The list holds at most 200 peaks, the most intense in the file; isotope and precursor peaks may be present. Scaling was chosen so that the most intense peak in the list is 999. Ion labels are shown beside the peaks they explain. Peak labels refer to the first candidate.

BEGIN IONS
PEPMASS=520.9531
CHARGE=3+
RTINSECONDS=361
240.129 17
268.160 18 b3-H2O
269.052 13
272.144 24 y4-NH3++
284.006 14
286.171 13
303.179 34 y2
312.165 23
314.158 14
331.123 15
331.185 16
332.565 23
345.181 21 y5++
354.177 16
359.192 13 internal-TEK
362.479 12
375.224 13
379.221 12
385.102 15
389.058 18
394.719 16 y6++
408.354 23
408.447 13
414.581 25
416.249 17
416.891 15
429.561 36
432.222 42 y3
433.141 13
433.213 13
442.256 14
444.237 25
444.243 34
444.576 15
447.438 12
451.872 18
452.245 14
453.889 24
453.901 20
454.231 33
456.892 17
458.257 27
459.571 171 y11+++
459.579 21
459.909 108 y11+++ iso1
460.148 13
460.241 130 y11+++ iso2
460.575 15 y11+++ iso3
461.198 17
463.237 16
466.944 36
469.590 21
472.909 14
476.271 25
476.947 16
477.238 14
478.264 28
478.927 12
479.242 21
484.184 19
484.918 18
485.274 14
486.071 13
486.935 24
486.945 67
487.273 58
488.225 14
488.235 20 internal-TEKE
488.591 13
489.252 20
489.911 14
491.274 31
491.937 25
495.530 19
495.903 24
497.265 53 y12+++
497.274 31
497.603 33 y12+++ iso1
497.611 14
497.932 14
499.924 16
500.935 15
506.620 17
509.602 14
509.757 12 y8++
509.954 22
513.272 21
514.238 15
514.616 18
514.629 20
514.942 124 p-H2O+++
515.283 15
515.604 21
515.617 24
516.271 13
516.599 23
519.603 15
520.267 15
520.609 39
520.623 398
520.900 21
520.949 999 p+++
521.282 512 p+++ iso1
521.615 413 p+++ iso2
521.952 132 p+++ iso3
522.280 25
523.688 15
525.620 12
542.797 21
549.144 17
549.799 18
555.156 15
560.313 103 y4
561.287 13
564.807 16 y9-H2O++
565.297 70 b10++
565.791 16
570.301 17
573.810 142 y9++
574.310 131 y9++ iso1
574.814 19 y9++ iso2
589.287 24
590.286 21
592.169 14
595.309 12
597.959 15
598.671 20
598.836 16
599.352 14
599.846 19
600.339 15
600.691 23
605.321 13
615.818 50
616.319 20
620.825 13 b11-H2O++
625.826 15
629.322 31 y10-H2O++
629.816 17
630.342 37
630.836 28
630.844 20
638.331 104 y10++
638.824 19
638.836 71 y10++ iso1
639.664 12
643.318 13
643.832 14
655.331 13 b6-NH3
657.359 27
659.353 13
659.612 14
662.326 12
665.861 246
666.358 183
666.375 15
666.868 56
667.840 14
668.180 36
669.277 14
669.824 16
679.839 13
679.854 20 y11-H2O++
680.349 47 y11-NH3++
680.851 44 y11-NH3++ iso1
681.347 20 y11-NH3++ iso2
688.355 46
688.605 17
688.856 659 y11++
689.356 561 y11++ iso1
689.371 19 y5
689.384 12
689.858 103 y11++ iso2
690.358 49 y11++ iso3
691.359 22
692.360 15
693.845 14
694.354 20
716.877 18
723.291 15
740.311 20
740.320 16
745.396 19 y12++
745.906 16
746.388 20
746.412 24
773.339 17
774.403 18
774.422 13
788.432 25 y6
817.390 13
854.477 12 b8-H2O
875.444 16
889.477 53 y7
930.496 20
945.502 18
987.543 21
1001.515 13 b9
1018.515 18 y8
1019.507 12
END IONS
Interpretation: AITEKETVEKERQ
Reliability: 90%
Other contenders: -
Matched intensity: 58%
Bond coverage: 11 of 12
Protein match: Secretogranin-3 (Scg3, P47867)
Taxon: Mus musculus
Order not shown by the fragments: R12-Q13

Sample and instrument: Sampled organism(s): Mus musculus. Recorded for this sample: material: pancreas; extract: endogenous peptide extract. Keep in mind that nobody digested this sample with a protease before measuring it. The instrument in this experiment was timsTOF HT.